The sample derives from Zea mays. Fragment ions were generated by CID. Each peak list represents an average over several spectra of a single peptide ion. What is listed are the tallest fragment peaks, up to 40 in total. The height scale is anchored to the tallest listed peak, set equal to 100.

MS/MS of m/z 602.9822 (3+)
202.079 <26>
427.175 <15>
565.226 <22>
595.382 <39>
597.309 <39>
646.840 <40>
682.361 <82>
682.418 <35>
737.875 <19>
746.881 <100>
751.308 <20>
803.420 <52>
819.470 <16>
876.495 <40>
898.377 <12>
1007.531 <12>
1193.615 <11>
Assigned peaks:
202.079 → b2
427.175 → b4-NH3
595.382 → y5
597.309 → y10++
646.840 → y11++
682.361 → y12++
682.418 → y6
737.875 → y13-H2O++
746.881 → y13++
803.420 → y14++
819.470 → y7
876.495 → y8
1007.531 → y9
1193.615 → y10
Plausible peptides:
* SNIEAVWMGHSPPLLR, probability 99%
Explained intensity: 91%
Order taken from the database: S1-N2, P12-R16